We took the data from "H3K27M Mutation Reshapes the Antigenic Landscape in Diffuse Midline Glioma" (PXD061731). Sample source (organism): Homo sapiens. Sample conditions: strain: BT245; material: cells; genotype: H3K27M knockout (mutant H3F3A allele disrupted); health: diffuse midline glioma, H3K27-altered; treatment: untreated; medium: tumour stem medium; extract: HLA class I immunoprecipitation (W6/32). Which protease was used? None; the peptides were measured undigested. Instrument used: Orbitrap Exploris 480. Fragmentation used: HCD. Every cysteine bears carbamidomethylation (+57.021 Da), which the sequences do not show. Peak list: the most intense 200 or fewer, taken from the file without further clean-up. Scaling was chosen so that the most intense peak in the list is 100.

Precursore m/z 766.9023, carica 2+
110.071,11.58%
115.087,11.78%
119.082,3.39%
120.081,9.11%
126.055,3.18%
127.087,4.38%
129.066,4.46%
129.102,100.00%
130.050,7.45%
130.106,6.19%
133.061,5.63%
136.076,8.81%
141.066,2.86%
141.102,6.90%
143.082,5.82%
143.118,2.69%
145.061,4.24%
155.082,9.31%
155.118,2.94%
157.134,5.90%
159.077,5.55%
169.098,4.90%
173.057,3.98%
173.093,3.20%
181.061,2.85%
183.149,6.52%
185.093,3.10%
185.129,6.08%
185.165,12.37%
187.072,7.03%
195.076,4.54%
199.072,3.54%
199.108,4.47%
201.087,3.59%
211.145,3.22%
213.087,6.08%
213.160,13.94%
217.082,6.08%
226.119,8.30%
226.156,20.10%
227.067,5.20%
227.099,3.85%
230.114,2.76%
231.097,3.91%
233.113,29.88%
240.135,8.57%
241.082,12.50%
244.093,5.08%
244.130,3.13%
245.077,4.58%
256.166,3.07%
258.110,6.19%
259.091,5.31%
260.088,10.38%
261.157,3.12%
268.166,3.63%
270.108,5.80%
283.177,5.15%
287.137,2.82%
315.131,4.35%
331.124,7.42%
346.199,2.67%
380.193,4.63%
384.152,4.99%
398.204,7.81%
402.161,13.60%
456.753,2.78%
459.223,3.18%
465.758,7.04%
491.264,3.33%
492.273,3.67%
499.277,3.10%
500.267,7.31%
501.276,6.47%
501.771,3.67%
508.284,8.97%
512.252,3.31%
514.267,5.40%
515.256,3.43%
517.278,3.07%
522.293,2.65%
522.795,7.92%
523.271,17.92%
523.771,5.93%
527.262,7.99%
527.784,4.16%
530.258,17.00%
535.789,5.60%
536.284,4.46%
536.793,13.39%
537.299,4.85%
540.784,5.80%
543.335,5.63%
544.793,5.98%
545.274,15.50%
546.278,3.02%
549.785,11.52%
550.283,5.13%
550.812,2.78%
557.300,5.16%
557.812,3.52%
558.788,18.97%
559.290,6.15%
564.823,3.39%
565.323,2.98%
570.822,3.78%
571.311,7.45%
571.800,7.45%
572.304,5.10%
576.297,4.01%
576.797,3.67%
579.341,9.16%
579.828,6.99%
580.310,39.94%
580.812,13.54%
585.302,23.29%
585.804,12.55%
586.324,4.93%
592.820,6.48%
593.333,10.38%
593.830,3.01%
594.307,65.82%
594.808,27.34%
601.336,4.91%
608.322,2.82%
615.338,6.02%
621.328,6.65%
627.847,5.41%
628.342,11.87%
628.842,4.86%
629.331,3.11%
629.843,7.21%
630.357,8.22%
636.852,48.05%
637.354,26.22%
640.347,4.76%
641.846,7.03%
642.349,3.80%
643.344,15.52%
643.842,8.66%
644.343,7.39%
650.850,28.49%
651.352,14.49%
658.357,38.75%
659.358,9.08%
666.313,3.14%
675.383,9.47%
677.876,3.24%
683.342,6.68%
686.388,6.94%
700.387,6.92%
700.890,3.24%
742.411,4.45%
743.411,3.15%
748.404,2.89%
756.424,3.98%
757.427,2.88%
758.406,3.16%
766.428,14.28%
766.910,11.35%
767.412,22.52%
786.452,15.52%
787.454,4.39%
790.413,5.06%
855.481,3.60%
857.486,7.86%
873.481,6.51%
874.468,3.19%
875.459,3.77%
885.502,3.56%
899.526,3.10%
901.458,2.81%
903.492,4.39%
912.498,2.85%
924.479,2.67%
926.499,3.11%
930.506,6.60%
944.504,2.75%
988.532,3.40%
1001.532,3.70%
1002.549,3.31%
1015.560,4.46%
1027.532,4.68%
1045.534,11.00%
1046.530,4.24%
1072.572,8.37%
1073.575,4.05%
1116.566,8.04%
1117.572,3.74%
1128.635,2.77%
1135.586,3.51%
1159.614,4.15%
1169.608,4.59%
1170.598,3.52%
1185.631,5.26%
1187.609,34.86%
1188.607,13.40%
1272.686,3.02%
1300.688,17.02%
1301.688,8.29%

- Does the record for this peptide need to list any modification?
  No reportable modification.

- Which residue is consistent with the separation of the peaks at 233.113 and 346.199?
  The difference is 113.086, which corresponds to leucine or isoleucine (L/I), residue mass 113.084.

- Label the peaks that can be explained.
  {"594.307": "b12++", "658.357": "b6", "1187.609": "b12", "233.113": "y2", "650.850": "b13++", "594.808": "b12++ isotope", "585.302": "b12-H2O++", "558.788": "b11++", "523.271": "b10++", "1300.688": "b13", "786.452": "b7", "545.274": "b5", "651.352": "b13++ isotope", "1188.607": "b12 isotope", "585.804": "b12-H2O++ isotope", "549.785": "b11-H2O++", "1045.534": "b10", "260.088": "int SGD", "120.081": "immonium F", "659.358": "b6 isotope", "1301.688": "b13 isotope", "630.357": "a6", "1116.566": "b11", "527.262": "b5-H2O", "398.204": "b4", "331.124": "int SGDA", "465.758": "b9++", "641.846": "b13-H2O++", "700.387": "b14++", "930.506": "b9", "873.481": "b8", "258.110": "int DAA", "559.290": "b11++ isotope", "523.771": "b10++ isotope", "270.108": "b3", "514.267": "b10-H2O++", "283.177": "int GPK", "550.283": "b11-H2O++ isotope", "244.093": "int GDA", "640.347": "b6-H2O", "1027.532": "b10-H2O", "380.193": "b4-H2O", "1169.608": "b12-H2O", "787.454": "b7 isotope", "315.131": "int GDAA", "145.061": "a2", "1046.530": "b10 isotope", "1159.614": "a12", "173.057": "b2", "642.349": "b13-H2O++ isotope", "1117.572": "b11 isotope", "855.481": "b8-H2O", "988.532": "y10", "700.890": "b14++ isotope", "517.278": "a5", "256.166": "int AAI", "546.278": "b5 isotope", "912.498": "b9-H2O", "456.753": "b9-H2O++", "346.199": "y3"}

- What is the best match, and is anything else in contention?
  DGPKFLKSGDAAIVD [secure]

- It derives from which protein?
  Elongation factor 1-alpha 1 (EEF1A1, P68104), residues 389 to 403; the same sequence is also encoded elsewhere (other genes: 1).

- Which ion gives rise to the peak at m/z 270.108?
  m/z 270.108 is labelled b3, which refers to the first 3 residues (DGP), charge 1+.

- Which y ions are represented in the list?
  y2, y3 and y10.